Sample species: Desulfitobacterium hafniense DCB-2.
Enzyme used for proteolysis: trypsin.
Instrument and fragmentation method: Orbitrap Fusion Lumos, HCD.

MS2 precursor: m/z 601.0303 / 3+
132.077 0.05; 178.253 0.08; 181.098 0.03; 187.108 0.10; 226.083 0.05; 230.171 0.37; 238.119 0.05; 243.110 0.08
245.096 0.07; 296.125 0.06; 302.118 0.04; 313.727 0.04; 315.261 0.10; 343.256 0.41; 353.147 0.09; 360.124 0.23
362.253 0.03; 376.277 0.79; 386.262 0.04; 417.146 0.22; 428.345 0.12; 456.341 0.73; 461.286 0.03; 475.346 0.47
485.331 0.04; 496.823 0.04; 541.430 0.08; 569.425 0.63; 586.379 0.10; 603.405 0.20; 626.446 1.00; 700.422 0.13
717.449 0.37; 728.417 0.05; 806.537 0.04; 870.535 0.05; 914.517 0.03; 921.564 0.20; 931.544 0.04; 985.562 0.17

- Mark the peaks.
  - b4, 626.446
- y1, 376.277
- b2, 456.341
- b3, 569.425
- y2, 475.346
- b1, 343.256
- tag ion, 230.171
- y4, 717.449
- int. PM[Oxidation]D, 360.124
- int. GPM[Oxidation]D, 417.146
- b7-CH4SO, 921.564
- y3, 603.405
- b7, 985.562
- y4-NH3, 700.422
- a2, 428.345
- y3-NH3, 586.379
- a1, 315.261
- int. NQ, 243.110
- a3, 541.430
- int. PM[Oxidation], 245.096
- b6, 870.535
- b6-CH4SO, 806.537
- int. GPM[Oxidation], 302.118
- y6, 931.544
- y6-NH3, 914.517

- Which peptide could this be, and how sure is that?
  [TMT6plex]-LIIGPM[Oxidation]DVNQVK[TMT6plex] (99%)